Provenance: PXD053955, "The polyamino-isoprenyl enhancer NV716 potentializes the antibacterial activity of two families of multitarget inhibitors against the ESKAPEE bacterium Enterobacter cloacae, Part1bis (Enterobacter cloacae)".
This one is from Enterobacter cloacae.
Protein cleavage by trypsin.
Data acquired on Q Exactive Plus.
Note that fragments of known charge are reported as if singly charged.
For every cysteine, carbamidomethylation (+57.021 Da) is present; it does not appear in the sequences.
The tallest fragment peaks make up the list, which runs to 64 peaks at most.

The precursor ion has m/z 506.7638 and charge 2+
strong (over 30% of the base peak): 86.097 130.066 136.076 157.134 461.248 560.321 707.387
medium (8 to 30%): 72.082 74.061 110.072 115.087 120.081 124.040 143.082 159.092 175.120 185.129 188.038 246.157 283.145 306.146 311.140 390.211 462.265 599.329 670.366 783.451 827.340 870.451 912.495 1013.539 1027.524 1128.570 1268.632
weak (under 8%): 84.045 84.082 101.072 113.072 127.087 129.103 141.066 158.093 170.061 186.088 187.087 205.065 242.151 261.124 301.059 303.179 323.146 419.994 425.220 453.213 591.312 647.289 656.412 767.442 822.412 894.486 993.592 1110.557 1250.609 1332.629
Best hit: AAYFVASGAR
How sure: almost certain
Mods: none
Theoretical neutral mass: 1011.5138 Da
Intensity explained: 39%
Bond coverage: 8 of 9
Order not fixed by the main ion series: none
Annotated peaks: 175.120 -> y1, 246.157 -> y2, 303.179 -> y3, 390.211 -> y4, 461.248 -> y5, 560.321 -> y6, 707.387 -> y7, 870.451 -> y8, 143.082 -> b2, 306.146 -> b3, 453.213 -> b4, 158.093 -> y1-NH3, 115.087 -> a2, 425.220 -> a4, 72.082 -> imm(V), 120.081 -> imm(F), 136.076 -> imm(Y)